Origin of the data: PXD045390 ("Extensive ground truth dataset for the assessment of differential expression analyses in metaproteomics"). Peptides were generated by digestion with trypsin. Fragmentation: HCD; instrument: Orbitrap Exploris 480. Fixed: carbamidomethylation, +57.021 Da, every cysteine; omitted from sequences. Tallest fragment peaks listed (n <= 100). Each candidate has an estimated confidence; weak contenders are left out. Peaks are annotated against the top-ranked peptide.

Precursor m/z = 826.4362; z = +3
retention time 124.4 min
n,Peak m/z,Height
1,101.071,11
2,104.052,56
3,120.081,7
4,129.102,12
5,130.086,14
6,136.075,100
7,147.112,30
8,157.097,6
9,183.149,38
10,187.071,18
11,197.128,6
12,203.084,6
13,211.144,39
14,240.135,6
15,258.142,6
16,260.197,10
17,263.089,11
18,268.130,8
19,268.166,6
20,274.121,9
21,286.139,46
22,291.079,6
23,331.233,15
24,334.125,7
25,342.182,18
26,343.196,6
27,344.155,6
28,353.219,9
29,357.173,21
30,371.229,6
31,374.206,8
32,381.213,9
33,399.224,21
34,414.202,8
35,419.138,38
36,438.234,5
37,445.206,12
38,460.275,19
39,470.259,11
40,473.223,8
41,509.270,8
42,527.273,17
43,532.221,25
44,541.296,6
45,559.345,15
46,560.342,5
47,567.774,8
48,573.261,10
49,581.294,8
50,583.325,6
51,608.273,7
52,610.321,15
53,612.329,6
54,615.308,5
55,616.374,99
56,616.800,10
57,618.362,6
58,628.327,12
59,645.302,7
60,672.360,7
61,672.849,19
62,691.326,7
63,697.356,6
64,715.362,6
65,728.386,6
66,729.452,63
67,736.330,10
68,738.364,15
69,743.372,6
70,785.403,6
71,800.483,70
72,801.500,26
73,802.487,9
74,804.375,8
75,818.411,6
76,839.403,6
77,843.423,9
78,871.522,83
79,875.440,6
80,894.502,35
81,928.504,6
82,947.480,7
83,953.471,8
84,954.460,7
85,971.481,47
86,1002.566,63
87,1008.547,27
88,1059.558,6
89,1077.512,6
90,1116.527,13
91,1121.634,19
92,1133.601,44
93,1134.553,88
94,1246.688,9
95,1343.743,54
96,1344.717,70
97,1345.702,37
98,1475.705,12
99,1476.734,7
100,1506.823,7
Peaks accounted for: 101.071 (Imm-Q); 104.052 (Imm-M); 129.102 (y1-H2O); 130.086 (y1-NH3); 136.075 (Imm-Y); 147.112 (y1); 157.097 (int. GV); 183.149 (int. PL-CO); 187.071 (b2); 203.084 (int. MA); 211.144 (int. PL); 258.142 (a3); 260.197 (y2); 263.089 (int. MM); 268.130 (b3-H2O); 274.121 (int. MAA); 286.139 (b3); 331.233 (y3); 334.125 (int. MMA); 342.182 (int. PLM); 343.196 (int. IGAT); 344.155 (int. SQQ); 357.173 (int. GVEA); 371.229 (a4); 374.206 (int. YPL); 381.213 (b4-H2O); 399.224 (b4); 438.234 (b5-H2O); 445.206 (int. TSQQ); 460.275 (y4); 473.223 (int. PLMM); 509.270 (b6-H2O); 527.273 (b6); 559.345 (y5); 610.321 (b7-H2O); 616.374 (y6); 628.327 (b7); 697.356 (b8-H2O); 715.362 (b8); 729.452 (y7); 800.483 (y8); 843.423 (b9); 871.522 (y9); 953.471 (b10-H2O); 954.460 (b10-NH3); 971.481 (b10); 1002.566 (y10); 1116.527 (b11-H2O); 1133.601 (y11); 1134.553 (b11); 1246.688 (y12); 1343.743 (y13); 1475.705 (b14); 1506.823 (y14)
Possible sequences:
1. EGVIGATSQQYPLMMAALGVEAIK	very likely
Elemental formula: C109H181N27O34S2
Matched intensity: 71%
Backbone bonds with an ion: 21 of 23
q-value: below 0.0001
Residues the ladder does not order: E1-G2, G5-A6